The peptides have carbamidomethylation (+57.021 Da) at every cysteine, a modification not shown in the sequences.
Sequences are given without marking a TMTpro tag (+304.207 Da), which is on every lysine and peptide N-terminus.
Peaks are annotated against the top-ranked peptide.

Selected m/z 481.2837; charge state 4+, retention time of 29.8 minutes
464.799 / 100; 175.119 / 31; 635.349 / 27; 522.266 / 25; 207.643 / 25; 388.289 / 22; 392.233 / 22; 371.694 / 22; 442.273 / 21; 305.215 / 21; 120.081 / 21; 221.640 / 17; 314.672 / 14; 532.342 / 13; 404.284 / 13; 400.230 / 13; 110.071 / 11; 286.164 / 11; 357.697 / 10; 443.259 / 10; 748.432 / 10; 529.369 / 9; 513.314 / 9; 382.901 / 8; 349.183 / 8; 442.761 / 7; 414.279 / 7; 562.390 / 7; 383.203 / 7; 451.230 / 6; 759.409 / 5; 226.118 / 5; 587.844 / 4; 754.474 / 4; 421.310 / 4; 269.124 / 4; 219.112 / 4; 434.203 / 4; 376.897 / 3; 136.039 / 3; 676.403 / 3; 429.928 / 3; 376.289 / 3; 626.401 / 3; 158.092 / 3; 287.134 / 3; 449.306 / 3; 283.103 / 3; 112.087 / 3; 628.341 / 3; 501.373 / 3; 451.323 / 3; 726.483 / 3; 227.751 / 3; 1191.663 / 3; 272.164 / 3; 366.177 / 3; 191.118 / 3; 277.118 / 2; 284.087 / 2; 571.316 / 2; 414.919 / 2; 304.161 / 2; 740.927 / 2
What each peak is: 175.119 (y1) | 635.349 (y5) | 522.266 (y4) | 392.233 (b5^3) | 371.694 (b4^2) | 442.273 (b1) | 305.215 (intact tag) | 120.081 (imm. F) | 221.640 (b1^2) | 314.672 (b3^2) | 110.071 (imm. H) | 286.164 (b2^2) | 748.432 (y6) | 414.279 (a1) | 451.230 (y3) | 226.118 (y3^2) | 587.844 (b5^2) | 219.112 (AF internal) | 434.203 (y3-NH3) | 676.403 (y9^2) | 429.928 (b6^3) | 158.092 (y1-NH3) | 287.134 (y2-NH3) | 112.087 (imm. R-NH3) | 628.341 (b3) | 191.118 (AF-CO internal) | 277.118 (FE internal) | 571.316 (b2) | 304.161 (y2) | 740.927 (y10^2)
Top hit: HEGNKIIAFER, probability 0.99
PTMs: only the fixed ones
Elemental formula: C74[13C]14H142N20[15N]4O23
Calculated mass: 1921.1031 Da
Error: +1.4 ppm
Explained intensity: 49%
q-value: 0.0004
Protein match: 1,4-alpha-glucan-branching enzyme (GBE1, Q04446)
Organism: Homo sapiens

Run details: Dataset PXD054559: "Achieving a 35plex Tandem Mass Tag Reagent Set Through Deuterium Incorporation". In terms of species, the sample is from Homo sapiens. Experimental condition: material: cells. enzyme=trypsin. The peptide ions were fragmented by HCD.